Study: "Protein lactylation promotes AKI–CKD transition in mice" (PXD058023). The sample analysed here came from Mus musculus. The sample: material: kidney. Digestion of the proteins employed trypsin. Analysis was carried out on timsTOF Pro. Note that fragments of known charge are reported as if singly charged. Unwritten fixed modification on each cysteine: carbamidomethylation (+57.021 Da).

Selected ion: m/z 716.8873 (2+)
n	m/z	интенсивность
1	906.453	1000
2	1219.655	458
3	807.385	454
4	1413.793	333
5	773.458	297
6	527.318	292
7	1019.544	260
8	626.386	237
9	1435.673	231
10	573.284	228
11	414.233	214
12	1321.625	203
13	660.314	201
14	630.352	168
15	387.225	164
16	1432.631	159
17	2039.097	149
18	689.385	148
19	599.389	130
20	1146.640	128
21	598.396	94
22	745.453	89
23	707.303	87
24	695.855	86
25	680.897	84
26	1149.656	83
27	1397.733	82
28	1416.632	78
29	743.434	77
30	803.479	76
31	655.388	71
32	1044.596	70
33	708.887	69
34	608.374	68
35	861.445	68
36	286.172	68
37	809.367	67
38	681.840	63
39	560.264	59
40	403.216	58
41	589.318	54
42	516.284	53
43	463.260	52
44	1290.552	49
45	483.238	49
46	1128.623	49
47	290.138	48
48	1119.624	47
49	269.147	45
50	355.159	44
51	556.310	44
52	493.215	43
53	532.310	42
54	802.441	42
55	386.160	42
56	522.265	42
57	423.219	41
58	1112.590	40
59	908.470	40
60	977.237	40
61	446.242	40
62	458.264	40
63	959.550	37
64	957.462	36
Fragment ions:
b(7)^2	387.225
b(4)	414.233
b(5)	527.318
y(5)	573.284
b(6)-H2O	608.374
b(6)	626.386
y(6)	660.314
a(7)	745.453
b(7)	773.458
y(7)	807.385
y(8)	906.453
y(9)	1019.544
y(10)	1219.655
ID: GGVK(lac)IVFSPEEAK - 0.75; none of these - 0.25